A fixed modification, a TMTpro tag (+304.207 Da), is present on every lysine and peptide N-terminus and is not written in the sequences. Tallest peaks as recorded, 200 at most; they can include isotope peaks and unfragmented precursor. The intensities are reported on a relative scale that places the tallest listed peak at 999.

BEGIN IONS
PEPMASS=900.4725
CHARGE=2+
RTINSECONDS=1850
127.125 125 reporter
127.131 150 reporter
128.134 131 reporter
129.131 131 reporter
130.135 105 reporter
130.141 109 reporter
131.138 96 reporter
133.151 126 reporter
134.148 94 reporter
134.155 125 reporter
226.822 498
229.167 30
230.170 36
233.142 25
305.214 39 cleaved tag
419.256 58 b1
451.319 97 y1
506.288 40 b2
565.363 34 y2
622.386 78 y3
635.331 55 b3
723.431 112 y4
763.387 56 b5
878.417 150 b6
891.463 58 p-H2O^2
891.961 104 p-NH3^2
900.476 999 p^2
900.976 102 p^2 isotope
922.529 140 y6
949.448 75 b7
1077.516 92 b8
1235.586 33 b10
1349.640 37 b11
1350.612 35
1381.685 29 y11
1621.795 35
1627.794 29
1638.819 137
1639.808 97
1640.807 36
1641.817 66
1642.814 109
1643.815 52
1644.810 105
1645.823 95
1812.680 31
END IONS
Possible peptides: {"NSEGADAQTGNK": 0.99}
PTMs: only the fixed ones; Calculated monoisotopic mass: 1798.9307 Da; Matched intensity: 72%; Bond coverage: 10 of 11; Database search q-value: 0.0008; Peptide ends: one end was not made by the enzyme

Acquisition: Digestion protease: trypsin. Instrument = Orbitrap Fusion Lumos.